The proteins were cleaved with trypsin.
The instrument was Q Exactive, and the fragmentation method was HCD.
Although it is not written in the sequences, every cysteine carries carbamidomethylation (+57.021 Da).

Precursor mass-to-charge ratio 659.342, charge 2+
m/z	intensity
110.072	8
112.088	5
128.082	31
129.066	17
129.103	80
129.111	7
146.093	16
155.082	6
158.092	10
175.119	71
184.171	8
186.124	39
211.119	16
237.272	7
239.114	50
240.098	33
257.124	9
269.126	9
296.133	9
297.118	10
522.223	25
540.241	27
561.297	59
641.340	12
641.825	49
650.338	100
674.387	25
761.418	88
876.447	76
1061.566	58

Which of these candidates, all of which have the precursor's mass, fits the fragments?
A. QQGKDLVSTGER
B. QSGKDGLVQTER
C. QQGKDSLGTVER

C
The number of matched b and y ions is 5 for A, 1 for B and 7 for C.

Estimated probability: 0.99
What each peak is:
y1 +R 175.119
y5 561.297
y6 +L 674.387
y7 +S 761.418
y8 +D 876.447
y10 +GK 1061.566
b2 +QQ 257.124
y1-NH3 158.092
b2-H2O 239.114
b2-NH3 240.098
b3-H2O 296.133
b3-NH3 297.118
b5-NH3 540.241
p-H2O++ 650.338
int(GK) 186.124
immonium R-NH3 112.088